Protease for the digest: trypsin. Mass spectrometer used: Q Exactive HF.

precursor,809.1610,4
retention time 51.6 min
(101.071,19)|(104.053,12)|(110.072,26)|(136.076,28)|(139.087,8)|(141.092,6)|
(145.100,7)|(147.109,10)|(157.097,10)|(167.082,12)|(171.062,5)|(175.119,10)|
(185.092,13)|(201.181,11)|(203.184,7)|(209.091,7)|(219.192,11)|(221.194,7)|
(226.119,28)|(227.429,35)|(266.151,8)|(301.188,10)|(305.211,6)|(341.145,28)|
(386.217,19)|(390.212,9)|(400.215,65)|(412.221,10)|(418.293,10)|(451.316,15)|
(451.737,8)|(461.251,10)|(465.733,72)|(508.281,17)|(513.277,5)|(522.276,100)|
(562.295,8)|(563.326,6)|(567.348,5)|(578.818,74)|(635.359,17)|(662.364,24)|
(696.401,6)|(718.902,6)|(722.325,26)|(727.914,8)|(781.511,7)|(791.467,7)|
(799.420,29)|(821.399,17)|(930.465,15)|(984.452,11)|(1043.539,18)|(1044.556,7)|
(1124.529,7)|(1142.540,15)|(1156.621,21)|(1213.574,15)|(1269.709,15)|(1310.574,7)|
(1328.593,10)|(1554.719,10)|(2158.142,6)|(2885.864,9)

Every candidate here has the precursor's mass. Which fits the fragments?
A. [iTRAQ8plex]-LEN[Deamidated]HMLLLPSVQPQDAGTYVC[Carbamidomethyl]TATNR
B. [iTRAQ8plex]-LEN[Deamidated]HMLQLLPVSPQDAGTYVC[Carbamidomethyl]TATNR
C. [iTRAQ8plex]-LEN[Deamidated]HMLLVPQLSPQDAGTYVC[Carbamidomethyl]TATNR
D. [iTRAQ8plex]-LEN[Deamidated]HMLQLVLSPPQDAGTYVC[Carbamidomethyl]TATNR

A, sequence [iTRAQ8plex]-LEN[Deamidated]HMLLLPSVQPQDAGTYVC[Carbamidomethyl]TATNR. Matched b and y ion counts: 22 for A, 18 for B, 20 for C and 18 for D.

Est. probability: 0.95
Fragment ions: [(101.07, "imm(Q)"), (104.05, "imm(M)"), (110.07, "imm(H)"), (136.08, "imm(Y)"), (157.10, "int(PS-CO)"), (167.08, "int(PS-H2O)"), (175.12, "y1"), (185.09, "int(PS)"), (226.12, "int(QP)"), (305.21, "tag ion"), (341.15, "int(PQD)"), (390.21, "y3"), (400.22, "b4++"), (412.22, "int(PSVQ)"), (418.29, "b1"), (461.25, "y4"), (465.73, "b5++"), (513.28, "b6-H2O++"), (522.28, "b6++"), (562.30, "y5"), (578.82, "b7++"), (635.36, "b8++"), (662.36, "b3"), (718.90, "b10-NH3++"), (722.33, "y6"), (799.42, "b4"), (821.40, "y7"), (930.47, "b5"), (984.45, "y8"), (1043.54, "b6"), (1124.53, "y10-H2O"), (1142.54, "y10"), (1156.62, "b7"), (1213.57, "y11"), (1269.71, "b8"), (1310.57, "y12-H2O"), (1328.59, "y12")]